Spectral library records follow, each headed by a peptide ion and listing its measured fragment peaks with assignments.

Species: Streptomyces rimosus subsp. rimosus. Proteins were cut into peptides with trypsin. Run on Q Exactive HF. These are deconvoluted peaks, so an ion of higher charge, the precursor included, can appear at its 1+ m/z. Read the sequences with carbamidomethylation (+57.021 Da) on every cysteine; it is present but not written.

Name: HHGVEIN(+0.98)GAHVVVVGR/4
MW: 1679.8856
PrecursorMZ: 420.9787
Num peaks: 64
116.070 9
120.081 58
129.103 30
130.085 11
136.076 16
138.066 9 b(2)^2
147.113 20
149.024 9
155.082 9
158.093 11 y(1)-NH3
159.077 15
169.134 29
171.137 18
171.148 25 int VV-CO
175.120 54 y(1)
185.165 30
191.088 11
197.129 24
199.145 14 int VV
202.114 55
209.140 12 int HV-CO
213.160 17
219.150 16
232.141 13 y(2)
237.136 16 int HV
258.099 18
263.140 30
266.123 12 int GAH
272.173 9
275.125 61 b(2)
314.135 35 b(3)-H2O
314.177 11
331.208 17 y(3)
332.147 26 b(3)
353.158 20
357.224 9
381.153 26 int N(+0.98)GAH
403.222 11 a(4)
417.220 10
423.197 15 b(8)^2
430.278 36 y(4)
431.213 34 b(4)
446.298 9
480.220 18
529.347 100 y(5)
530.290 8
544.321 13
560.256 69 b(5)
579.287 8
593.305 53
628.340 18
628.421 59 y(6)
629.395 20
630.358 32
642.419 62
643.394 37
654.376 12
727.414 37
740.376 15
765.475 54 y(7)
841.498 61
893.532 25 y(9)
991.537 10 y(10)-NH3
1008.562 83 y(10)
Confidence in the match: confident